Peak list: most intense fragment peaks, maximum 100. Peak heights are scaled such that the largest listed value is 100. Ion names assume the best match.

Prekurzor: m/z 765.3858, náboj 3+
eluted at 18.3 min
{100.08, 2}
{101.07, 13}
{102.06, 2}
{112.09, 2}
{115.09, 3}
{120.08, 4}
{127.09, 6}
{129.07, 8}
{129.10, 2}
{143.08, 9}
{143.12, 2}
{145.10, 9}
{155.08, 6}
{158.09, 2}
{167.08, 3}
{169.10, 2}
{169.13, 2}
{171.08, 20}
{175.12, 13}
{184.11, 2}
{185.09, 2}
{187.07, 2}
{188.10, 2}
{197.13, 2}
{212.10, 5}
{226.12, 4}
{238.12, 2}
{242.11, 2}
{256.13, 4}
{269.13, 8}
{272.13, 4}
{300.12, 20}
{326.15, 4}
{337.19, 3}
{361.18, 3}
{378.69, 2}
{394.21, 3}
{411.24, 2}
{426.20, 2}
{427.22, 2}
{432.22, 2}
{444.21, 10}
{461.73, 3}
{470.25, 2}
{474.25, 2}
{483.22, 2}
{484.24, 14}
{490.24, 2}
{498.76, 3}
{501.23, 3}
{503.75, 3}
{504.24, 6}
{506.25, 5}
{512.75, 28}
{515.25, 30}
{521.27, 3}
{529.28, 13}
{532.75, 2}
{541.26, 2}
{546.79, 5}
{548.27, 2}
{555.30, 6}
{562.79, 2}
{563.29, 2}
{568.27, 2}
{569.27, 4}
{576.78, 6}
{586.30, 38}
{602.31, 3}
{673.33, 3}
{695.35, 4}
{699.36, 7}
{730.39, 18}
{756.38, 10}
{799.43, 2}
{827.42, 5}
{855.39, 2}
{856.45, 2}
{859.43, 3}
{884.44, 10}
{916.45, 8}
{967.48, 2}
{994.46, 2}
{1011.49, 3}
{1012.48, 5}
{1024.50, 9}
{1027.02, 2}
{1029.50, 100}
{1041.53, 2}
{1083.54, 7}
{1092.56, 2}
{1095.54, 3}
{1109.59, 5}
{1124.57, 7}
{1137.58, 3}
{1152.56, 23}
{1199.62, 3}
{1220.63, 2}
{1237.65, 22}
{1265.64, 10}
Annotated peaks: no assignments
Call: unknown
Observed mass: 2293.136 Da

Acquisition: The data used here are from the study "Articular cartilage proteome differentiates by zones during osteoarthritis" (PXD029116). Species sampled: Homo sapiens. Recorded for this sample: material: articular cartilage; extract: superficial zone. Proteins were proteolysed with trypsin. Instrument | Q Exactive.